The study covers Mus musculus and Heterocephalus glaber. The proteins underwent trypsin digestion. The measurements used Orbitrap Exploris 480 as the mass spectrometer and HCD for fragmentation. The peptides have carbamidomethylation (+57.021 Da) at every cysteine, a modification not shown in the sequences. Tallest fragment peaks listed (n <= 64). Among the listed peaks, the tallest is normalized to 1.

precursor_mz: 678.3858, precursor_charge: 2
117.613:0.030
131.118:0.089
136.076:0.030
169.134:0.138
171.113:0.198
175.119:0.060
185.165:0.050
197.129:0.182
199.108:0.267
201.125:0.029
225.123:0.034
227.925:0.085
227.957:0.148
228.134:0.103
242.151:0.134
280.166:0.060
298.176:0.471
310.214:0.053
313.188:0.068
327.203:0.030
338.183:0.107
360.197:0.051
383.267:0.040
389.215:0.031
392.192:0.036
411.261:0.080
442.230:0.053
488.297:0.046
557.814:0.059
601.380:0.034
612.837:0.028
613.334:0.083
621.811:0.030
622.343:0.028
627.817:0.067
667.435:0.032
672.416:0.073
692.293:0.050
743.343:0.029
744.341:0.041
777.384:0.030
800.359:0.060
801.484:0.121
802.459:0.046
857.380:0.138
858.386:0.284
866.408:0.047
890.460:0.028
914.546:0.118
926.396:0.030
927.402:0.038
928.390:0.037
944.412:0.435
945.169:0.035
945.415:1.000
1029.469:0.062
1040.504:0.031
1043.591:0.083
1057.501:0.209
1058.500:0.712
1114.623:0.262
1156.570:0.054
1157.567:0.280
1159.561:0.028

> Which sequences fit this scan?
LQAEIEALKGQR
Certainty: very high, 99%

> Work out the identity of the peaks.
y10 = 1114.623 | b2 = 242.151 | y8 = 914.546 | y9 = 1043.591 | y11-NH3 2+ = 613.334 | y6 = 672.416 | b3 = 313.188 | y1 = 175.119 | y10 2+ = 557.814 | b4 = 442.230 | y3 = 360.197 | y4 = 488.297 | b2-NH3 = 225.123 | y5 = 601.380 | y11-H2O 2+ = 612.837

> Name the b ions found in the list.
b2, b3 and b4.

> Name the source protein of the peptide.
Keratin, type II cytoskeletal 8 (Krt8, P11679, Mus musculus), residues 323 to 334 (other genes whose proteins hold it: 1).

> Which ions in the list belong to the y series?
y1, y3, y4, y5, y6, y8, y9 and y10.

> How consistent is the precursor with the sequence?
The calculated value is m/z 678.3857, and the resulting error is +0.1 ppm.